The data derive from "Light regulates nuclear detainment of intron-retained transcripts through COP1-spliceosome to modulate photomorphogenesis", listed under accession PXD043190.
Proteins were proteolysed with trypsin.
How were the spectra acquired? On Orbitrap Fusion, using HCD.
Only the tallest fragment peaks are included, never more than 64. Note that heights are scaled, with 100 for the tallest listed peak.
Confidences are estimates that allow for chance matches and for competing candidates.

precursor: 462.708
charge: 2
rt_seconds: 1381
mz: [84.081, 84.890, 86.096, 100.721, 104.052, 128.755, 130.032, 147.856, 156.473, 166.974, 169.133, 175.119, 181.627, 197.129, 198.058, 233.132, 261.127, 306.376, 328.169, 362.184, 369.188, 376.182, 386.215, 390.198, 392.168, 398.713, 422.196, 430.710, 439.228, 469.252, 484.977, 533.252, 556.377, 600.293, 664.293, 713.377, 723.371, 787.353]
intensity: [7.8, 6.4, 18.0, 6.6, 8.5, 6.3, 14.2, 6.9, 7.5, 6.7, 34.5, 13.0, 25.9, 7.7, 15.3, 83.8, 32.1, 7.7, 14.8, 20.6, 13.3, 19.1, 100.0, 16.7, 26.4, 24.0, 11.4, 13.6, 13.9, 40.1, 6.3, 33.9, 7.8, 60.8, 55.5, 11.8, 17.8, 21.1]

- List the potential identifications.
  1) M(+15.99)LMM(+15.99)PGGR: 99%

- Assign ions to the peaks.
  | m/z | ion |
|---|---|
| 386.22 | y4+ |
| 233.13 | a2+ |
| 600.29 | y6-CH4SO+ |
| 664.29 | y6+ |
| 469.25 | y5-CH4SO+ |
| 533.25 | y5+ |
| 261.13 | b2+ |
| 392.17 | b3+ |
| 86.10 | immonium L/I |
| 328.17 | b3-CH4SO+ |
| 430.71 | precursor-CH4SO++ |
| 369.19 | y4-NH3+ |
| 175.12 | y1+ |
| 713.38 | y7-CH4SO+ |
| 104.05 | immonium M |
| 197.13 | b2-CH4SO+ |

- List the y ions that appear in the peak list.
  y1, y4, y5 and y6.